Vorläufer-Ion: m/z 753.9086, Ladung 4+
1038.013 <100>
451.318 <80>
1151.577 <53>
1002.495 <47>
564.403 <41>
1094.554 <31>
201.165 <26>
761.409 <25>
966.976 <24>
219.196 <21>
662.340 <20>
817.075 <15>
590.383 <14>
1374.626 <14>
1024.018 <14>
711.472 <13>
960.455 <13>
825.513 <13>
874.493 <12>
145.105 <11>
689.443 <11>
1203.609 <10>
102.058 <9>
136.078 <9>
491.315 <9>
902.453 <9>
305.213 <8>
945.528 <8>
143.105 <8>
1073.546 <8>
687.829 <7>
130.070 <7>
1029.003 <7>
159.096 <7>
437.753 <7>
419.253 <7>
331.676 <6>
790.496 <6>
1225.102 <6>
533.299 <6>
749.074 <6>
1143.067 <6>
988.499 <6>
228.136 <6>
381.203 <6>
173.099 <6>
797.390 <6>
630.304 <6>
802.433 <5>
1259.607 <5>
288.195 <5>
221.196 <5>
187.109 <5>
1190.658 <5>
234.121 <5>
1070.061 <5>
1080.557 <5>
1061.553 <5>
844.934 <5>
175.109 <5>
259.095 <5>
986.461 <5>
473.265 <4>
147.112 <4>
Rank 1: [iTRAQ8plex]-NNEVLAEEISERDEAALNFLK[iTRAQ8plex] (confidence 99%)
Formula: C117[13C]14H214N34[15N]2O44
Monoisotopic mass: 3011.6025 Da
Mass error: +0.9 ppm
Matched intensity: 63%
Order not shown by the fragments: I9-R12
Annotation: {"1038.013": "b(16)(2+)", "451.318": "y(1)", "1151.577": "b(18)(2+)", "1002.495": "b(15)(2+)", "564.403": "y(2)", "1094.554": "b(17)(2+)", "761.409": "b(4)", "966.976": "b(14)(2+)", "662.340": "b(3)", "711.472": "y(3)", "825.513": "y(4)", "874.493": "b(5)", "1203.609": "b(8)", "902.453": "b(13)(2+)", "305.213": "intact tag", "945.528": "b(6)", "1029.003": "b(16)-H2O(2+)", "419.253": "b(1)", "1225.102": "b(19)(2+)", "533.299": "b(2)", "1143.067": "b(18)-NH3(2+)", "228.136": "int LN", "1070.061": "y(16)(2+)", "1061.553": "y(16)-NH3(2+)", "844.934": "b(12)(2+)"}

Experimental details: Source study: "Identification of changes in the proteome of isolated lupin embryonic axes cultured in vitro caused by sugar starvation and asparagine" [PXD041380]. Species listed for the study: Lupinus albus and Lupinus mutabilis. Sample conditions: material: embryonic axes; time: 96 h in vitro culture; medium: Heller medium. Peptides were generated by digestion with trypsin. Spectrometer: Q Exactive.